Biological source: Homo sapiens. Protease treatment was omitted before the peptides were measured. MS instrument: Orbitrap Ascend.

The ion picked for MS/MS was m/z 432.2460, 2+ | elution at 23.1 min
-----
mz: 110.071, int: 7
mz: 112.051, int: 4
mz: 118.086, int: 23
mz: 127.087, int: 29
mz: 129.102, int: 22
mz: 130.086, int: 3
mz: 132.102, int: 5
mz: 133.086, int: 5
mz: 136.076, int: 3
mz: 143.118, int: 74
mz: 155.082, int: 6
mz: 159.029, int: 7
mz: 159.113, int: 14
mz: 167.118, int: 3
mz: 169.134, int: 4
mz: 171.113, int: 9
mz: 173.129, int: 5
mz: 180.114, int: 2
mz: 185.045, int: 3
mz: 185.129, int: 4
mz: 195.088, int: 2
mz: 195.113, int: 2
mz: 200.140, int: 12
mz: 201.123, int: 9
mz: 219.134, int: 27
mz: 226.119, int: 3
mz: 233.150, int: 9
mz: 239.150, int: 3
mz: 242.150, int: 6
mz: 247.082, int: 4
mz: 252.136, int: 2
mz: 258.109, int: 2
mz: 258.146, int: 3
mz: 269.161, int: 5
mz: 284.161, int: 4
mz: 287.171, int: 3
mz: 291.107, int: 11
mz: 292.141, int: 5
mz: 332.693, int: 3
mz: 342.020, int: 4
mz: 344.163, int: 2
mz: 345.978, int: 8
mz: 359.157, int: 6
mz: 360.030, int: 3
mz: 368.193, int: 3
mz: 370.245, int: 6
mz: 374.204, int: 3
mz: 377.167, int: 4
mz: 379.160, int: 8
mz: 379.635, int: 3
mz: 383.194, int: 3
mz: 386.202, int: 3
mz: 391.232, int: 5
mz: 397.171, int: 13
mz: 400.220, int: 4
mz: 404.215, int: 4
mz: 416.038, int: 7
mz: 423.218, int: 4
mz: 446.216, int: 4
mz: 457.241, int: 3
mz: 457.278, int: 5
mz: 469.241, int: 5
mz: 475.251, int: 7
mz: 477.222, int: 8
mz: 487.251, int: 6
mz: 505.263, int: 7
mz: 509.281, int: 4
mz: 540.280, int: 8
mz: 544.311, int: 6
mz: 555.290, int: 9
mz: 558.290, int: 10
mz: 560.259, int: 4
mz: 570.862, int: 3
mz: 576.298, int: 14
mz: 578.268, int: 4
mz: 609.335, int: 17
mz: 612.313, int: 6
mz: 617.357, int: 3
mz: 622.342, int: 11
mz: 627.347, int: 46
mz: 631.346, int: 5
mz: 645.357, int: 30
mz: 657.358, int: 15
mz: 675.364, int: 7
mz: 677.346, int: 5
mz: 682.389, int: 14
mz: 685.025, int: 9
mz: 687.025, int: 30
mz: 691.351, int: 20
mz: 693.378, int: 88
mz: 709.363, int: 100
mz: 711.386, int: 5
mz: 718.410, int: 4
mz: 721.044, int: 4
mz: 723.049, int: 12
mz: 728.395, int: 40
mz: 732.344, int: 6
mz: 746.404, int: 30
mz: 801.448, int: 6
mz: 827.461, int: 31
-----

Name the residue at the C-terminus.
It is valine (V).

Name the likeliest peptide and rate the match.
GLAKSSTTV
Confidence in the match: 99%

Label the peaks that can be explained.
118.09 → y1+
219.13 → y2+
622.34 → y6+
693.38 → y7+
171.11 → b2+
242.15 → b3+
370.25 → b4+
457.28 → b5+
544.31 → b6+
645.36 → b7+
746.40 → b8+
201.12 → y2-H2O+
675.36 → y7-H2O+
627.35 → b7-H2O+
728.40 → b8-H2O+
143.12 → a2+
718.41 → a8+
269.16 → int. AKS-H2O
287.17 → int. AKS
374.20 → int. AKSS
377.17 → int. SSTT
404.22 → int. KSST

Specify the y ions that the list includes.
y1, y2, y6 and y7.

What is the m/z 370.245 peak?
The ion b4+ gives the peak at m/z 370.245; it corresponds to the first 4 residues (GLAK), charge 1+.

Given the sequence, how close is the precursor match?
A theoretical m/z of 432.2453 puts the error at +1.7 ppm.

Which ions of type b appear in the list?
b2, b3, b4, b5, b6, b7 and b8.